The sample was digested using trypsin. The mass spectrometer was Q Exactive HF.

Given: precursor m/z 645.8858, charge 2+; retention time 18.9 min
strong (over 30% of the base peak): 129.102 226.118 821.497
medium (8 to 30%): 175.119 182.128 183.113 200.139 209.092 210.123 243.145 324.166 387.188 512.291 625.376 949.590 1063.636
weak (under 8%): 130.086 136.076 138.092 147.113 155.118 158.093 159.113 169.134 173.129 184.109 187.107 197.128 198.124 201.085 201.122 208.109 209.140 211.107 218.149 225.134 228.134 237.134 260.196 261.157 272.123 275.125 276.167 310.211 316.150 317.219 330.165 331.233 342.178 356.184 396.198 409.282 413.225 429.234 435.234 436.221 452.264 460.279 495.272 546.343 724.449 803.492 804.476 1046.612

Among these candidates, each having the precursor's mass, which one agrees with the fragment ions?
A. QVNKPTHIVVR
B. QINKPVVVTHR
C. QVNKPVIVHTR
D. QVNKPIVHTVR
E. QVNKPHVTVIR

(C)
Matched b and y fragment ions: 7 for A, 3 for B, 11 for C, 8 for D and 7 for E.

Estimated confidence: 99%
Annotation: 175.119 y1+ | 276.167 y2+ | 413.225 y3+ | 512.291 y4+ | 625.376 y5+ | 724.449 y6+ | 821.497 y7+ | 949.590 y8+ | 1063.636 y9+ | 228.134 b2+ | 342.178 b3+ | 158.093 y1-NH3+ | 396.198 y3-NH3+ | 495.272 y4-NH3+ | 803.492 y7-H2O+ | 804.476 y7-NH3+ | 1046.612 y9-NH3+ | 210.123 b2-H2O+ | 211.107 b2-NH3+ | 324.166 b3-H2O+ | 452.264 b4-H2O+ | 200.139 a2+ | 169.134 internal PV-CO | 197.128 internal PV | 209.140 internal VH-CO | 237.134 internal VH | 243.145 internal NK | 310.211 internal PVI | 409.282 internal PVIV | 546.343 internal PVIVH